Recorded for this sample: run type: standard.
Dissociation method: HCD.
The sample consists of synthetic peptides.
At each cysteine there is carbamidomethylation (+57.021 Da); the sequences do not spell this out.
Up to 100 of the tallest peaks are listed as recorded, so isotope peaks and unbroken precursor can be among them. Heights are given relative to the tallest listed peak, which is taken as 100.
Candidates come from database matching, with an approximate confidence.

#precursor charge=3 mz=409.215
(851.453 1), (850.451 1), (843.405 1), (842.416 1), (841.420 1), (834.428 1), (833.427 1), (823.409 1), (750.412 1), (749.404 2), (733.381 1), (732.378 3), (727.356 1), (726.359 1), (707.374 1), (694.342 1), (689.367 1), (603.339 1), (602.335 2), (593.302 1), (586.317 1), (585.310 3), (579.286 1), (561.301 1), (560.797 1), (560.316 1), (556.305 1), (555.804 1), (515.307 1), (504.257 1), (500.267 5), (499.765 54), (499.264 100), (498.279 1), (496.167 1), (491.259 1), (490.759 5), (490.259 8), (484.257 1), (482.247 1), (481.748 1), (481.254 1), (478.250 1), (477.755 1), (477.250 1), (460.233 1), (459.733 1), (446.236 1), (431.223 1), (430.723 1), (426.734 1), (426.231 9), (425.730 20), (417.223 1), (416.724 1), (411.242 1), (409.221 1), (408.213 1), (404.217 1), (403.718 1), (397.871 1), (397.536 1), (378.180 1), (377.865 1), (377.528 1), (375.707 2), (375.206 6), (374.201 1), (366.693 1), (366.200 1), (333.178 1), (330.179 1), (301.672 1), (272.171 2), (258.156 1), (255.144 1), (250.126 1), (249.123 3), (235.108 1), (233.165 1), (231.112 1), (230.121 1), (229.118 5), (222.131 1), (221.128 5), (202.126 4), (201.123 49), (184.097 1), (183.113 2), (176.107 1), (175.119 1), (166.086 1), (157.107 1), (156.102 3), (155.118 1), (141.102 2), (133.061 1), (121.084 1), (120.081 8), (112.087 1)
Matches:
#1 DIFTFSSRPR 0.99
PTMs: none
Molecular formula: C55H84N16O16
Monoisotopic mass: 1224.6251 Da
Matched intensity: 92%
Neutral mass: 1224.623 Da
Residues whose order the peaks leave open: S7-R8
Fragment matches: 112.09 immonium R-NH3, 120.08 immonium F, 121.08 immonium F isotope, 157.11 y1-H2O, 175.12 y1, 201.12 a2, 202.13 a2 isotope, 221.13 internal-FT-CO, 222.13 internal-FT-CO isotope, 229.12 b2, 230.12 b2 isotope, 231.11 internal-FT-H2O, 235.11 internal-FS, 249.12 internal-FT, 250.13 internal-FT isotope, 255.14 y2-NH3, 258.16 y4^2+, 272.17 y2, 301.67 y5^2+, 333.18 y8^3+, 366.20 y6-H2O^2+, 366.69 y6-NH3^2+, 375.21 y6^2+, 375.71 y6^2+ isotope, 411.24 y3-NH3, 416.72 y7-H2O^2+, 417.22 y7-H2O^2+ isotope, 425.73 y7^2+, 426.23 y7^2+ isotope, 426.73 y7^2+ 2nd isotope, 490.26 y8-H2O^2+, 490.76 y8-H2O^2+ isotope, 491.26 y8-H2O^2+ 2nd isotope, 498.28 y4-NH3, 499.26 y8^2+, 499.77 y8^2+ isotope, 500.27 y8^2+ 2nd isotope, 515.31 y4, 555.80 y9^2+, 556.31 y9^2+ isotope, 585.31 y5-NH3, 586.32 y5-NH3 isotope, 602.34 y5, 603.34 y5 isotope, 732.38 y6-NH3, 733.38 y6-NH3 isotope, 749.40 y6, 750.41 y6 isotope, 833.43 y7-NH3, 834.43 y7-NH3 isotope, 850.45 y7, 851.45 y7 isotope